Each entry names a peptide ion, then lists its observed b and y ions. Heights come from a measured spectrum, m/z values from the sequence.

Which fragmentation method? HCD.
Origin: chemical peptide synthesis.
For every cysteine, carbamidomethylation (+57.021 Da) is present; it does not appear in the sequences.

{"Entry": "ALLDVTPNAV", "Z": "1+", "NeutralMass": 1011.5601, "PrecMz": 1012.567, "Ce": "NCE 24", "mz_array": [185.128, 298.213, 303.166, 400.219, 413.239, 501.267, 512.308, 600.335, 613.356, 710.408, 715.362, 824.451, 828.446, 895.488, 941.530], "intensity_array": [7, 10, 10, 999, 44, 367, 82, 35, 427, 17, 29, 29, 36, 203, 2], "annotation": ["b2", "b3", "y3", "y4", "b4", "y5", "b5", "y6", "b6", "b7", "y7", "b8", "y8", "b9", "y9"]}

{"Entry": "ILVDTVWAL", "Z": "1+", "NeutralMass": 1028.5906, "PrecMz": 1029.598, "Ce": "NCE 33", "mz_array": [227.175, 326.244, 441.271, 542.318, 827.466, 898.503], "intensity_array": [999, 411, 460, 869, 322, 300], "annotation": ["b2", "b3", "b4", "b5", "b7", "b8"]}

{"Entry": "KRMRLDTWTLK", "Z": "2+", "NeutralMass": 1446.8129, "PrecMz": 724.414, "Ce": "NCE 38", "mz_array": [147.113, 260.197, 285.203, 361.245, 400.732, 451.255, 544.295, 594.819, 648.372, 651.361, 660.366, 800.456], "intensity_array": [643, 339, 99, 241, 994, 86, 155, 242, 220, 138, 999, 222], "annotation": ["y1", "y2", "b2", "y3", "b6 2+", "b7 2+", "b8 2+", "b9 2+", "y5", "b10 2+", "y10 2+", "b6"]}

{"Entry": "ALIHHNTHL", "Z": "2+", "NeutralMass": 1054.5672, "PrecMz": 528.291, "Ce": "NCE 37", "mz_array": [132.102, 185.128, 269.161, 311.159, 370.208, 379.688, 435.271, 436.230, 462.744, 484.251, 572.330, 621.310, 686.373, 758.369, 787.421, 871.453], "intensity_array": [85, 718, 684, 117, 269, 739, 360, 127, 85, 423, 134, 999, 214, 689, 147, 136], "annotation": ["y1", "b2", "y2", "y5 2+", "y3", "y6 2+", "b4", "y7 2+", "b8 2+", "y4", "b5", "y5", "b6", "y6", "b7", "y7"]}

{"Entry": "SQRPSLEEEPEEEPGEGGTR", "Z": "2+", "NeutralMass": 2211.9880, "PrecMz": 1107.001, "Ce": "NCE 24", "mz_array": [175.119, 372.199, 390.210, 673.326, 798.410, 802.369, 921.405, 927.453, 931.412, 999.456, 1056.496, 1063.485, 1157.507, 1286.550, 1411.634, 1415.592, 1540.676, 1823.793], "intensity_array": [121, 410, 754, 999, 235, 383, 181, 373, 168, 114, 675, 116, 705, 224, 238, 126, 518, 154], "annotation": ["y1", "b3", "y4", "y7", "b7", "y8", "y17 2+", "b8", "y9", "y18 2+", "b9", "y19 2+", "y11", "y12", "b12", "y13", "b13", "b16"]}

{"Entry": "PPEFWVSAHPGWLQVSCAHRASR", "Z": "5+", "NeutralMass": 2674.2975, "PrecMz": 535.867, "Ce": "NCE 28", "mz_array": [175.119, 315.487, 324.155, 348.510, 349.196, 429.212, 471.224, 472.728, 522.262, 526.253, 542.276, 586.291, 587.962, 603.291, 640.652, 642.833, 657.303, 673.674, 696.330, 752.872, 756.372, 805.392, 812.910, 816.902, 1051.500], "intensity_array": [15, 42, 19, 48, 20, 99, 46, 726, 999, 59, 32, 414, 27, 118, 92, 26, 136, 43, 460, 310, 28, 30, 80, 173, 44], "annotation": ["y1", "y8 3+", "b3", "y9 3+", "y6 2+", "y7 2+", "b4", "y8 2+", "y9 2+", "b9 2+", "y14 3+", "y10 2+", "y15 3+", "b11 2+", "y17 3+", "y11 2+", "b5", "y18 3+", "b12 2+", "b13 2+", "b6", "b21 3+", "y14 2+", "b14 2+", "b9"]}

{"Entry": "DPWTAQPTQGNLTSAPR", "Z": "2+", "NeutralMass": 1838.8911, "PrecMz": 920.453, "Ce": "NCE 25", "mz_array": [213.087, 272.172, 343.209, 399.166, 430.241, 500.214, 531.289, 571.251, 635.331, 644.373, 699.310, 721.373, 758.416, 796.362, 814.413, 815.437, 862.939, 943.496, 1025.469, 1044.543, 1141.596, 1269.655, 1309.617, 1340.692, 1441.739, 1568.734, 1627.819], "intensity_array": [30, 67, 23, 113, 31, 137, 31, 84, 25, 15, 306, 13, 14, 7, 48, 88, 34, 28, 20, 36, 999, 203, 12, 185, 114, 6, 13], "annotation": ["b2", "y2", "y3", "b3", "y4", "b4", "y5", "b5", "y12 2+", "y6", "b6", "y14 2+", "y7", "b7", "y15 2+", "y8", "y16 2+", "y9", "b9", "y10", "y11", "y12", "b12", "y13", "y14", "b15", "y15"]}

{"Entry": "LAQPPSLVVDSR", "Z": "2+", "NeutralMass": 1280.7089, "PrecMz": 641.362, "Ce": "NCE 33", "mz_array": [175.119, 185.128, 262.151, 313.187, 377.178, 410.240, 436.745, 476.246, 485.272, 575.315, 688.399, 775.431, 806.477, 872.484, 969.536, 1097.595, 1168.632], "intensity_array": [15, 160, 472, 140, 43, 13, 171, 98, 999, 113, 48, 94, 4, 343, 987, 21, 11], "annotation": ["y1", "b2", "y2", "b3", "y3", "b4", "y8 2+", "y4", "y9 2+", "y5", "y6", "y7", "b8", "y8", "y9", "y10", "y11"]}

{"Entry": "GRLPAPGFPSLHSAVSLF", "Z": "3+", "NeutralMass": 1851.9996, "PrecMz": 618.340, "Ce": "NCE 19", "mz_array": [166.086, 279.170, 296.682, 325.193, 366.202, 398.727, 447.253, 465.271, 490.769, 495.304, 529.287, 547.311, 602.822, 615.841, 649.378, 659.357, 679.859, 694.875, 744.410, 760.399, 787.926, 796.446, 844.468, 873.483, 893.499, 960.515, 1057.568, 1093.615, 1388.743], "intensity_array": [961, 149, 10, 16, 66, 210, 24, 11, 13, 56, 125, 9, 11, 19, 47, 15, 19, 97, 421, 9, 699, 137, 999, 12, 6, 12, 91, 7, 5], "annotation": ["y1", "y2", "b6 2+", "b7 2+", "y3", "b8 2+", "b9 2+", "y4", "b10 2+", "b5", "y10 2+", "b11 2+", "y11 2+", "b12 2+", "b7", "b13 2+", "y13 2+", "b14 2+", "b15 2+", "y7", "b16 2+", "b8", "b17 2+", "y8", "b9", "y9", "y10", "b11", "b14"]}

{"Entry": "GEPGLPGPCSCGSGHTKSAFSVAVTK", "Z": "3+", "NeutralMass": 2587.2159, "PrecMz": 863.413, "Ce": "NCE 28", "mz_array": [147.113, 187.071, 248.160, 341.146, 418.266, 454.230, 604.366, 862.425, 909.504, 990.967, 1019.478, 1037.599, 1068.004, 1138.647, 1153.057, 1201.583], "intensity_array": [34, 31, 82, 98, 66, 185, 23, 34, 46, 115, 114, 31, 999, 32, 40, 41], "annotation": ["y1", "b2", "y2", "b4", "y4", "b5", "y6", "y17 2+", "y9", "y19 2+", "y20 2+", "y10", "y21 2+", "y11", "y23 2+", "y24 2+"]}

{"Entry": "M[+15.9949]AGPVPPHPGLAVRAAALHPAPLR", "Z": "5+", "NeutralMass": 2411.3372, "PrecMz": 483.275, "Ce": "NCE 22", "mz_array": [175.119, 219.080, 276.101, 277.176, 345.706, 373.154, 385.256, 402.197, 437.767, 450.723, 466.255, 472.222, 504.976, 537.326, 553.346, 569.275, 574.987, 583.013, 615.364, 620.674, 647.715, 666.328, 680.737, 803.387, 805.486, 861.977], "intensity_array": [15, 711, 193, 670, 12, 9, 194, 187, 51, 7, 84, 150, 24, 999, 253, 27, 51, 79, 165, 77, 681, 20, 25, 11, 33, 54], "annotation": ["y1", "b2", "b3", "y5 2+", "y6 2+", "b4", "y3", "b8 2+", "y8 2+", "b9 2+", "b14 3+", "b5", "y15 3+", "y16 3+", "y5", "b6", "b18 3+", "y17 3+", "y18 3+", "b19 3+", "y19 3+", "b7", "y20 3+", "b8", "y16 2+", "b18 2+"]}

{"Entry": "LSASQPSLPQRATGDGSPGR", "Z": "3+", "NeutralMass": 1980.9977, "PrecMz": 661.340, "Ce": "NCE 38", "mz_array": [165.100, 175.119, 201.123, 272.160, 329.193, 359.193, 416.225, 473.247, 487.244, 487.251, 588.274, 599.800, 645.295, 656.342, 699.858, 746.343, 748.384, 784.420, 812.414, 817.380, 855.930, 891.448, 934.964], "intensity_array": [9, 119, 129, 29, 79, 33, 19, 442, 26, 26, 13, 238, 42, 59, 97, 35, 999, 11, 49, 60, 114, 83, 106], "annotation": ["y3 2+", "y1", "b2", "b3", "y3", "b4", "y4", "y5", "y10 2+", "b5", "y6", "y12 2+", "y7", "y13 2+", "y14 2+", "y8", "y15 2+", "b8", "y16 2+", "y9", "y17 2+", "y18 2+", "y19 2+"]}

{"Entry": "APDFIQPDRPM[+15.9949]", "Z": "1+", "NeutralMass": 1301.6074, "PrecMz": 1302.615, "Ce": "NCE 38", "mz_array": [166.053, 169.097, 263.106, 284.124, 419.207, 431.193, 544.277, 672.335, 1040.516], "intensity_array": [199, 173, 427, 805, 250, 999, 647, 740, 371], "annotation": ["y1", "b2", "y2", "b3", "y3", "b4", "b5", "b6", "b9"]}